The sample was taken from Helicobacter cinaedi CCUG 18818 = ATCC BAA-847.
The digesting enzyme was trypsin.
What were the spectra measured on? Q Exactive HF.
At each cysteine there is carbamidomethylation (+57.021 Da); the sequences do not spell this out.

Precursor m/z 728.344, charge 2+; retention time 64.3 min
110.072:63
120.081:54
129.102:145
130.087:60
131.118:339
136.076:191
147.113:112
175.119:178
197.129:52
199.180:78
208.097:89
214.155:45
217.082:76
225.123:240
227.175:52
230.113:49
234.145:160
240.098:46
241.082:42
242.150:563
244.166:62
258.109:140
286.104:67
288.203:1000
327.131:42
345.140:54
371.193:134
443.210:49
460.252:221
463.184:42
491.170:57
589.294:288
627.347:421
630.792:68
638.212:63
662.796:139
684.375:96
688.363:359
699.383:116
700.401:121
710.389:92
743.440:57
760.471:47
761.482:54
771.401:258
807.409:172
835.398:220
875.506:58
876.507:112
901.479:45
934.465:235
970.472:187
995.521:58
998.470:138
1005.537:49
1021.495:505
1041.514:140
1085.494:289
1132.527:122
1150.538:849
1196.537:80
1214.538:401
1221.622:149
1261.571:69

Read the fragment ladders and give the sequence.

The precursor ion (m/z 728.344, charge 2+) has a neutral mass of 1454.673 Da.

From the C-terminus, the y series, with water plus one proton (19.018) as its origin:
y1 175.119: +156.101 = R
y2 288.203: +113.084 = L/I
y4 460.252: +172.049 = tentatively D + G, order unknown
y5 589.294: +129.042 = E
y6 688.363: +99.069 = V
y7 835.398: +147.035 = M(+15.99)
y8 998.470: +163.072 = Y
y9 1085.494: +87.024 = S
y10 1214.538: +129.044 = E
Subtract the last y ion from the whole peptide (MH+): 241.14 = tentatively L/I + Q, order unknown

Take a proton (1.007) as the start and read the b series from the N-terminus:
b2 242.150: +241.143 = tentatively L/I + Q, order unknown
b3 371.193: +129.043 = E

Partial sequence: (241.143 Da)ESYM[+15.9949]VE(172.049 Da)LR. Each L may be isoleucine.

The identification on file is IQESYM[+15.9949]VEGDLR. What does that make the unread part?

IQ accounts for the 241.143 gap (calc. 241.143).
GD accounts for the 172.049 gap (calc. 172.048).
The whole peptide comes to 1454.671 Da, against 1454.673 measured.

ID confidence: secure, 99%
Marked peaks:
  136.076 imm Y
  175.119 y1
  214.155 a2
  217.082 internal ES
  225.123 b2-NH3
  230.113 internal QE-CO
  240.098 internal QE-H2O
  242.150 b2
  258.109 internal QE
  288.203 y2
  327.131 internal QES-H2O
  345.140 internal QES
  371.193 b3
  460.252 y4
  589.294 y5
  662.796 y11-H2O 2+
  688.363 y6
  771.401 y7-CH4SO
  835.398 y7
  934.465 y8-CH4SO
  998.470 y8
  1021.495 y9-CH4SO
  1085.494 y9
  1150.538 y10-CH4SO
  1214.538 y10